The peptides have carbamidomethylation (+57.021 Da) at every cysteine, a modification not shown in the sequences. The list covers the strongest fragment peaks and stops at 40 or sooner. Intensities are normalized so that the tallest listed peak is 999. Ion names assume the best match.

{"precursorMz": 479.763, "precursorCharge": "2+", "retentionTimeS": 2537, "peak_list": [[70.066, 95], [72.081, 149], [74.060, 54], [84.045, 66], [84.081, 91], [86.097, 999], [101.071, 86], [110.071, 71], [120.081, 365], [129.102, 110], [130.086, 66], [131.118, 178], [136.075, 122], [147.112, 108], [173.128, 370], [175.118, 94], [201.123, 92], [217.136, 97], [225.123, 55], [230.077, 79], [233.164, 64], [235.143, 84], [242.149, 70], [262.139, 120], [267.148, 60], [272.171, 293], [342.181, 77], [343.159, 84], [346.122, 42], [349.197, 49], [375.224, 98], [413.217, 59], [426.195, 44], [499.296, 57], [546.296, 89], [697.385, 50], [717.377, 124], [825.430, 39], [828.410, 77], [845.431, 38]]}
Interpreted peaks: 147.11 [y1 +K], 262.14 [y2 +D], 375.22 [y3 +I], 717.38 [y6 +DNI], 845.43 [y7 +Q], 242.15 [b2 +LQ], 697.39 [b6], 129.10 [y1-18], 130.09 [y1-17], 828.41 [y7-17], 225.12 [b2-17], 343.16 [int DNI], 84.05 [imm(Q-17)], 84.08 [imm(K-17)], 86.10 [imm(L/I)], 101.07 [imm(Q)]
Peptide matches:
  LQDNIIDK [0.99]
Mods: none | Monoisotopic mass: 957.5131 Da | Bonds covered: 5 of 7 | Precursor neutral mass: 957.511 Da | Residues the ladder does not order: D3-I5

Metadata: Species: Saccharomyces cerevisiae. The sample: strain: S288c (ATCC 204508); material: tryptic digest of whole cells with spiked-in protein digests; spike-in mixture: sample 1. Digestion: trypsin. The instrument in this experiment was Q Exactive; ions were fragmented by HCD.